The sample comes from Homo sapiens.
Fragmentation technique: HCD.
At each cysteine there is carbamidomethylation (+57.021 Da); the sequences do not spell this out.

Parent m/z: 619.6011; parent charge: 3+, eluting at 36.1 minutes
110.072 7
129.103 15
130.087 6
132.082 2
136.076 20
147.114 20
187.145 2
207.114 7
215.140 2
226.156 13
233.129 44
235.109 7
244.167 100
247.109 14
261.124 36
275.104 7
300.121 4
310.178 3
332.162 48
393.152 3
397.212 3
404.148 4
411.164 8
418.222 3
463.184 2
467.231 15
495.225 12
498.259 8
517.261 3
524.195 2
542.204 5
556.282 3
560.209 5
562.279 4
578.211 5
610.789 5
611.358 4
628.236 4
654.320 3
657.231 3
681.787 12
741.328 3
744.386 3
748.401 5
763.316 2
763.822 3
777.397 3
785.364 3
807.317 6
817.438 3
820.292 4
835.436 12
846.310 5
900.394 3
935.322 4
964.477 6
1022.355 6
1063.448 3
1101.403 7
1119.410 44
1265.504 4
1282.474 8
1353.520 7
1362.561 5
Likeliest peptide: PYAYPSDYDMHTGDPK
ID confidence: secure
Modified residues: none | Formula: C83H113N19O28S | Theoretical neutral mass: 1855.7723 Da | Error: +4.9 ppm | Matched intensity: 67% | Bond coverage: 11 of 15 | Protein: Eukaryotic translation initiation factor 3 subunit L (EIF3L, Q9Y262) | Residues: 16-31 | Measured neutral mass: 1855.781 Da
Fragment assignments:
110.072 7 H immonium
129.103 15 y1-H2O
130.087 6 y1-NH3
132.082 2 n/a
136.076 20 Y immonium
147.114 20 y1
187.145 2 n/a
207.114 7 int. YA-CO
215.140 2 n/a
226.156 13 y2-H2O
233.129 44 a2
235.109 7 int. YA
244.167 100 y2
247.109 14 n/a
261.124 36 b2
275.104 7 n/a
300.121 4 int. PSD
310.178 3 n/a
332.162 48 b3
393.152 3 n/a
397.212 3 n/a
404.148 4 n/a
411.164 8 int. HTGD
418.222 3 n/a
463.184 2 int. YPSD
467.231 15 a4
495.225 12 b4
498.259 8 n/a
517.261 3 y5
524.195 2 n/a
542.204 5 n/a
556.282 3 n/a
560.209 5 n/a
562.279 4 n/a
578.211 5 int. PSDYD
610.789 5 n/a
611.358 4 n/a
628.236 4 n/a
654.320 3 y6
657.231 3 n/a
681.787 12 y12^2
741.328 3 n/a
744.386 3 n/a
748.401 5 n/a
763.316 2 y13^2
763.822 3 y13^2 M+1
777.397 3 n/a
785.364 3 y7
807.317 6 b14^2
817.438 3 n/a
820.292 4 n/a
835.436 12 n/a
846.310 5 n/a
900.394 3 y8
935.322 4 n/a
964.477 6 n/a
1022.355 6 n/a
1063.448 3 y9
1101.403 7 n/a
1119.410 44 n/a
1265.504 4 y11
1282.474 8 n/a
1353.520 7 n/a
1362.561 5 y12